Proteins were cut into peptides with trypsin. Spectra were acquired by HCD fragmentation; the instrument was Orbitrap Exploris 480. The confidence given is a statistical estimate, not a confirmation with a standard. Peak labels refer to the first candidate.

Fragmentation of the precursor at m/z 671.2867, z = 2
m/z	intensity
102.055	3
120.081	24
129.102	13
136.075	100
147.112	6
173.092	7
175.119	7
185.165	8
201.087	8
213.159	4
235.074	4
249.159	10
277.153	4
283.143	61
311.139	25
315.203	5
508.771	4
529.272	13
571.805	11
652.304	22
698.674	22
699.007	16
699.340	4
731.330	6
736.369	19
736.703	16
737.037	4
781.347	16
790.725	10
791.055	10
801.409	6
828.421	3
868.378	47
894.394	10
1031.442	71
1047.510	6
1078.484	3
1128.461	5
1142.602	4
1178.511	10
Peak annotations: y1 +R at 175.12, y5 at 652.30, y6 +E at 781.35, y7 +S at 868.38, y8 +Y at 1031.44, y9 +F at 1178.51, b2 +YF at 311.14, a2 at 283.14, Imm-E at 102.06, Imm-F at 120.08, Imm-Y at 136.08
Best candidate: YFYSEGYQER (90%)
Formula: C62H80N14O20; Backbone bonds with an ion: 6 of 9; Source protein: Phosphoribosylaminoimidazole-succinocarboxamide synthase (purC, A0A139LFQ4); Residues: 239-248; Protein's organism: Bacteroides intestinalis; Measured neutral mass: 1340.559 Da
Probable co-eluting peptide: VLSM[Oxidation]YSDPEQR [z=2] - b2 at 213.16, y4 at 529.27, y6 at 731.33, y7 at 894.39, y9 at 1128.46